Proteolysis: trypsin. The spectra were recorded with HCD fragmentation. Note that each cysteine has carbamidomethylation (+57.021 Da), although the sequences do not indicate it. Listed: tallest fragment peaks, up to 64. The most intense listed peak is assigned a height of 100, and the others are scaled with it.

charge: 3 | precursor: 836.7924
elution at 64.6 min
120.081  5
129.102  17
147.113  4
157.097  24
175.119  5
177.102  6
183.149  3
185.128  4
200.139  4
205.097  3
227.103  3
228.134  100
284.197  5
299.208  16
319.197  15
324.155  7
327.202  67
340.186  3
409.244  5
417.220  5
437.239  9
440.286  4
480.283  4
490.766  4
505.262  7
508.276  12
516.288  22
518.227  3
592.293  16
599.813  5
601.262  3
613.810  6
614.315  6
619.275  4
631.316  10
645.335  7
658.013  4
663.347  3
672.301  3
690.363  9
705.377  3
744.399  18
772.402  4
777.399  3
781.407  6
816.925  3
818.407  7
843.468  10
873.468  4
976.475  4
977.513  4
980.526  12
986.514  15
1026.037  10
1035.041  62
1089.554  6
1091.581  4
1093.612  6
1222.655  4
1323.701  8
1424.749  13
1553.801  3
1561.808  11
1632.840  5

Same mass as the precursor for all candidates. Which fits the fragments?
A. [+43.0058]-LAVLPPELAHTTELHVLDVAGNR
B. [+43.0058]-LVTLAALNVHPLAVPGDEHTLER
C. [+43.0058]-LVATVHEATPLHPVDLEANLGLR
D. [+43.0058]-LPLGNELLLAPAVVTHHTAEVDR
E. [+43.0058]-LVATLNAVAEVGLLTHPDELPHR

Answer: A
Match counts for b and y ions: 24 for A, 2 for B, 6 for C, 2 for D and 4 for E.

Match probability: 0.99
Peak annotations: [(175.12, "y1"), (417.22, "y4"), (516.29, "y5"), (631.32, "y6"), (744.40, "y7"), (843.47, "y8"), (980.53, "y9"), (490.77, "y9++"), (1093.61, "y10"), (1222.66, "y11"), (1323.70, "y12"), (1424.75, "y13"), (1561.81, "y14"), (781.41, "y14++"), (1632.84, "y15"), (816.93, "y15++"), (873.47, "y16++"), (986.51, "y18++"), (1035.04, "y19++"), (1091.58, "y20++"), (157.10, "b1"), (228.13, "b2"), (327.20, "b3"), (440.29, "b4"), (772.40, "y14-H2O++"), (977.51, "y18-H2O++"), (1026.04, "y19-H2O++"), (129.10, "a1"), (200.14, "a2"), (299.21, "a3"), (185.13, "LA internal"), (227.10, "PE internal"), (284.20, "AVL internal"), (324.16, "PPE internal"), (340.19, "PEL internal"), (437.24, "LPPE internal"), (508.28, "PPELA internal"), (645.34, "PPELAH internal")]